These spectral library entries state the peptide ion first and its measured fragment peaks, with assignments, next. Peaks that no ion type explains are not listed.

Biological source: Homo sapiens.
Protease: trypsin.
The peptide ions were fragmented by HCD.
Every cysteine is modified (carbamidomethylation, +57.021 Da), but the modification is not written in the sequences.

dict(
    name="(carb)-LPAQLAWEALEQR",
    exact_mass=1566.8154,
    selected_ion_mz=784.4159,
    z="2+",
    msms={129.102: (5, "a1"), 141.103: (9, "int PA-CO"), 157.097: (2, "b1"), 159.092: (5, "imm W"), 169.097: (12, "int PA"), 175.119: (12, "y1"), 200.104: (5, "int AQ"), 242.150: (6, "int QL"), 254.150: (5, "b2"), 286.151: (6, "y2-NH3"), 297.156: (100, "int PAQ"), 303.178: (19, "y2"), 313.187: (7, "int AQL"), 325.188: (3, "b3"), 410.240: (33, "int PAQL"), 432.221: (11, "y3"), 436.221: (5, "b4-NH3"), 453.247: (3, "b4"), 481.278: (16, "int PAQLA"), 545.305: (11, "y4"), 613.321: (9, "y10-H2O++"), 616.342: (33, "y5"), 667.359: (6, "int PAQLAW"), 706.373: (3, "y12++"), 745.384: (31, "y6"), 931.464: (78, "y7"), 1002.501: (100, "y8"), 1115.585: (49, "y9"), 1243.641: (16, "y10"), 1314.683: (21, "y11")}
)
Est. probability: 99%